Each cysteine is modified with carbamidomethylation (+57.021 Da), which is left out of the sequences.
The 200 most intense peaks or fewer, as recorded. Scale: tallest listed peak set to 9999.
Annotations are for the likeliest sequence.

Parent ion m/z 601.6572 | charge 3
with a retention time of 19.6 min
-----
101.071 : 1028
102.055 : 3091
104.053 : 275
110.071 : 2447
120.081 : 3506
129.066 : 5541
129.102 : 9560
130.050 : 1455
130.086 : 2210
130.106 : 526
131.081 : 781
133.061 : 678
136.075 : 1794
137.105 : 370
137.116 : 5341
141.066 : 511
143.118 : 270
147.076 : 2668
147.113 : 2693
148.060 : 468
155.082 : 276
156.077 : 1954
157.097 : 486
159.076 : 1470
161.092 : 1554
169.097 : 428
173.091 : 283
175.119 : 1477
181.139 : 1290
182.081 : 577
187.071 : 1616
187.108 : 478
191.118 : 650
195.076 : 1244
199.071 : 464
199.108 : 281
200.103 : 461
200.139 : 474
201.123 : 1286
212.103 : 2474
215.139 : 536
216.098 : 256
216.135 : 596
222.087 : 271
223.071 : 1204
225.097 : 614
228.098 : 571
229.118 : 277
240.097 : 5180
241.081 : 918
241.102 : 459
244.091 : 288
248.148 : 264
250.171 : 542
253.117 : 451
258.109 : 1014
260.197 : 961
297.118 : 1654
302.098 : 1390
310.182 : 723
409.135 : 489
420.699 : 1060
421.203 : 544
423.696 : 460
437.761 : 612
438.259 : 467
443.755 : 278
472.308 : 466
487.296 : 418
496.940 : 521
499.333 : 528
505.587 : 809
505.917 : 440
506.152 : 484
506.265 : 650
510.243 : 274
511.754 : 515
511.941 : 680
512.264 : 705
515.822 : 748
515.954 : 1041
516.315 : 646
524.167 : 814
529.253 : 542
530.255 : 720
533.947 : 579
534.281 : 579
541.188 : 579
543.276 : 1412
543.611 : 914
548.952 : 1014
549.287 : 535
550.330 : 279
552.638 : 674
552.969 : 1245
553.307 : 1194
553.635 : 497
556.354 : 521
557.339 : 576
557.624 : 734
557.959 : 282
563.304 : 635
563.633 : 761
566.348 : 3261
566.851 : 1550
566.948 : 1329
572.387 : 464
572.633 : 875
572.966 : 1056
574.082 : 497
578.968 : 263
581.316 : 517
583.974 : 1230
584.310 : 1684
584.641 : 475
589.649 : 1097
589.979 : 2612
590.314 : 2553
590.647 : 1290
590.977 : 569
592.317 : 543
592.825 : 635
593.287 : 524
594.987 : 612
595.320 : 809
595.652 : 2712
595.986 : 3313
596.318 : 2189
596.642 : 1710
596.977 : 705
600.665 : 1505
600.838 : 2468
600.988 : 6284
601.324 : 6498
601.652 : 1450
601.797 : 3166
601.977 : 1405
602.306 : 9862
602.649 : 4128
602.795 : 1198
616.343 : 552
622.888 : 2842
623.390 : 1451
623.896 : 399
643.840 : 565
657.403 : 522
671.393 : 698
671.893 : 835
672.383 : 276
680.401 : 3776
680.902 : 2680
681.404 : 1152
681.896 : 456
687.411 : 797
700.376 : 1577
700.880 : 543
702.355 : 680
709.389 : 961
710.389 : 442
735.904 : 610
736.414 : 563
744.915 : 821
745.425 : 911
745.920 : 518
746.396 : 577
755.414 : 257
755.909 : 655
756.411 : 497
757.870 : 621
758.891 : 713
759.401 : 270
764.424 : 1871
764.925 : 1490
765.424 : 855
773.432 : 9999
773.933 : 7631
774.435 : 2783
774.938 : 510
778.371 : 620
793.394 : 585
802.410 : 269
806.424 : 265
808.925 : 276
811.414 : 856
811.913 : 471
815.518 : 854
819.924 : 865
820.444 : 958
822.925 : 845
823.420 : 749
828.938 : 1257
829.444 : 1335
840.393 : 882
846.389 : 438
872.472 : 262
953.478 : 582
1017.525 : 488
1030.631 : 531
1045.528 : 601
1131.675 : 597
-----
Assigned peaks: 101.071 imm(Q) | 102.055 a1 | 129.102 y1-H2O | 130.086 y1-NH3 | 130.106 y1-H2O isotope | 147.113 y1 | 240.097 b2-H2O | 241.081 b2-NH3 | 241.102 b2-H2O isotope | 258.109 b2 | 260.197 y2 | 297.118 b3-H2O | 302.098 int. GED | 472.308 y8 2+ | 515.822 y9 2+ | 515.954 y14 3+ | 541.188 b5-H2O | 557.339 y10-H2O 2+ | 566.348 y10 2+ | 566.851 y10 2+ isotope | 572.387 y5 | 595.652 p-H2O 3+ | 595.986 p-NH3 3+ | 596.318 p-NH3 3+ isotope | 622.888 y11 2+ | 623.390 y11 2+ isotope | 623.896 y11 2+ 2nd isotope | 671.393 y12-H2O 2+ | 671.893 y12-NH3 2+ | 680.401 y12 2+ | 680.902 y12 2+ isotope | 681.404 y12 2+ 2nd isotope | 687.411 y6 | 744.915 y13 2+ | 764.424 y14-H2O 2+ | 764.925 y14-H2O 2+ isotope | 765.424 y14-H2O 2+ 2nd isotope | 773.432 y14 2+ | 773.933 y14 2+ isotope | 774.435 y14 2+ 2nd isotope | 774.938 y14 2+ 3rd isotope | 815.518 y7 | 819.924 b15-H2O 2+ | 828.938 b15 2+ | 829.444 b15 2+ isotope | 1030.631 y9 | 1131.675 y10
Sequence: EQGEDITSKKDRGVLK
Confidence: near certain, 99%
Monoisotopic mass: 1801.9534 Da | Error: -2.0 ppm | Share of listed intensity explained: 37% | Bonds covered: 12 of 15 | Order taken from the database: E1-Q2, R12-V14

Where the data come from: The sample derives from Homo sapiens. Sample conditions: material: cell lysate; method: SILAC, Q Exactive; silac pair: MCF-10A vs MCF-7. The fragments were produced by HCD.